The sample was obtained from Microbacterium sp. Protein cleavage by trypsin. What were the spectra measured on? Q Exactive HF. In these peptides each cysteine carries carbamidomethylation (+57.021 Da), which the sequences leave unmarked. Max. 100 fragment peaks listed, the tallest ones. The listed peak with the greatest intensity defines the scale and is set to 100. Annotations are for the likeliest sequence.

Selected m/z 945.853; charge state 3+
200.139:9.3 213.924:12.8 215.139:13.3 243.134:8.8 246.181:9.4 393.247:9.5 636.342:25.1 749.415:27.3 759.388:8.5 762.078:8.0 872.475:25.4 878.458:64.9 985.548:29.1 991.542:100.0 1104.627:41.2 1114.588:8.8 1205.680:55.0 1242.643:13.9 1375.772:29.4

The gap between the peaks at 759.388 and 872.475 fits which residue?
gap=113.087; residue=leucine or isoleucine (L/I); residue mass=113.084

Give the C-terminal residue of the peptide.
K, lysine.

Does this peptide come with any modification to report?
No modifications to list.

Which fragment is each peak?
[(246.181, "y2 +VK"), (393.247, "y3 +F"), (636.342, "y5 +NE"), (749.415, "y6 +L"), (878.458, "y7 +E"), (991.542, "y8 +I"), (1104.627, "y9 +L"), (1205.680, "y10 +T"), (1375.772, "y12 +GL"), (200.139, "b2 +AK"), (759.388, "b7"), (872.475, "b8 +L"), (985.548, "b9 +L"), (1114.588, "b10 +E"), (1242.643, "b11 +Q"), (215.139, "internal LT"), (243.134, "internal EL")]

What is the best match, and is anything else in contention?
AKLSTEELLEQFAGLTLIELNEFVK, probability 0.99